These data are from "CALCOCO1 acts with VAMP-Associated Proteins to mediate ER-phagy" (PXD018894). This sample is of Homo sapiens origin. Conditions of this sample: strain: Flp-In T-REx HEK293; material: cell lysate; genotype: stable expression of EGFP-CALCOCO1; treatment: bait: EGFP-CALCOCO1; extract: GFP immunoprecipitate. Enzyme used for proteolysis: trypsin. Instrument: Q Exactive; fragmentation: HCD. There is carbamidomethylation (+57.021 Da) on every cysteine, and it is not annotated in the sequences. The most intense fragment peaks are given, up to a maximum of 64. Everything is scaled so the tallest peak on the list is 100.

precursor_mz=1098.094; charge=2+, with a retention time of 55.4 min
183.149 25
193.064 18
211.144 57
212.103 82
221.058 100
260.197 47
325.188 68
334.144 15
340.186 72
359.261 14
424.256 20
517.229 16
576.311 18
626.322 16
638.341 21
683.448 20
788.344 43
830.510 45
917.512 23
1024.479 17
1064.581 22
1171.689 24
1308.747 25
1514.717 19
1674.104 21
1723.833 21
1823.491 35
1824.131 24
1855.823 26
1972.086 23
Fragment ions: a2 = 193.06, b2 = 221.06, y2 = 260.20, internal PNI = 325.19, b3 = 334.14, internal PLE = 340.19, y3 = 359.26, internal PNIV = 424.26, internal PLEVH = 576.31, y6 = 683.45, b7 = 788.34, y7 = 830.51, b9 = 1024.48, y10 = 1171.69, y11 = 1308.75, b15 = 1723.83
Possible identities:
#1 GM[Dioxidation]LDPLEVHLLDFPNIVIK, probability 0.90
Explained intensity: 58%
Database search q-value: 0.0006
Source protein: Pre-mRNA-processing-splicing factor 8 (PRPF8, Q6P2Q9)
Residues: 1867-1885
Observed mass: 2194.173 Da